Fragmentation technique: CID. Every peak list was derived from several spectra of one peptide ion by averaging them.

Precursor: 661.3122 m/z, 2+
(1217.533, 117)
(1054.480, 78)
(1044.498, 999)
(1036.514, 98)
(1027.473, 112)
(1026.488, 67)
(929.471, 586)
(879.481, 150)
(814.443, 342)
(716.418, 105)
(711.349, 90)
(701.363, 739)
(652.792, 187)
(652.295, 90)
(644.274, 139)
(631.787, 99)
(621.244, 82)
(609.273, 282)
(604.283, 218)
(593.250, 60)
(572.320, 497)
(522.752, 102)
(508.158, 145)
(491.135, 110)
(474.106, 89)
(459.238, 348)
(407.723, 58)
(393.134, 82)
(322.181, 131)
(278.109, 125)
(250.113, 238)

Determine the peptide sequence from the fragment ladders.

The neutral mass of the precursor (m/z 661.3122, 2+) is 1320.610 Da.

y ions read from the C-terminal end; the starting point is water plus a proton (19.018):
y2 322.181: +303.163 = maybe F + R; order not shown
y3 459.238: +137.057 = H
y4 572.320: +113.082 = L/I
y5 701.363: +129.043 = E
y6 814.443: +113.080 = L/I
y7 929.471: +115.028 = D
y8 1044.498: +115.027 = D
Delta mass, final y ion to intact peptide (MH+): 277.12 = maybe N + Y; order not shown

With a proton (1.007) as the starting point, the b ladder from the N-terminus reads:
b2 278.109: +277.102 = maybe N + Y; order not shown
b3 393.134: +115.025 = D
b4 508.158: +115.024 = D
b5 621.244: +113.086 = L/I

Result: <gap 277.102>DDLELH<gap 303.163>, incomplete where a mass is shown. Leu and Ile weigh the same, so both are written L.

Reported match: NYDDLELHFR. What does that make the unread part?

NY weighs 277.106, for the gap of 277.102.
FR weighs 303.170, for the gap of 303.163.
Peptide mass: 1320.610 Da (calculated).

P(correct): 0.99
Fragment ions: 250.113 -> a2 | 278.109 -> b2 | 322.181 -> y2 | 393.134 -> b3 | 407.723 -> y6(2+) | 459.238 -> y3 | 491.135 -> b4-NH3 | 508.158 -> b4 | 522.752 -> y8(2+) | 572.320 -> y4 | 593.250 -> a5 | 604.283 -> y9(2+) | 621.244 -> b5 | 652.295 -> parent-H2O(2+) | 652.792 -> parent-NH3(2+) | 701.363 -> y5 | 814.443 -> y6 | 929.471 -> y7 | 1026.488 -> y8-H2O | 1027.473 -> y8-NH3 | 1044.498 -> y8